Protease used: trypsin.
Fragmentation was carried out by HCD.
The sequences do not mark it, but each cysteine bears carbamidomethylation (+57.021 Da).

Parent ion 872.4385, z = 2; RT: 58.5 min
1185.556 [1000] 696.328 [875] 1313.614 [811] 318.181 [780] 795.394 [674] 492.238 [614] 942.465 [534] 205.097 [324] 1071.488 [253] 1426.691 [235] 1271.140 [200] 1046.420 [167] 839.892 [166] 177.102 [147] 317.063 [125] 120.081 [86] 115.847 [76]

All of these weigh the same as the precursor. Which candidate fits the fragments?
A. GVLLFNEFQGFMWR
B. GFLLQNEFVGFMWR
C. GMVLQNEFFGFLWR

Option: B; peptide: GFLLQNEFVGFMWR. In terms of matched b and y ions, the counts are 2 for A, 9 for B and 0 for C.

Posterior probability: 0.99
Ion assignments: y3 at 492.238; y5 at 696.328; y6 at 795.394; y7 at 942.465; y9 at 1185.556; y10 at 1313.614; y11 at 1426.691; b2 at 205.097; b3 at 318.181; a2 at 177.102; imm. F at 120.081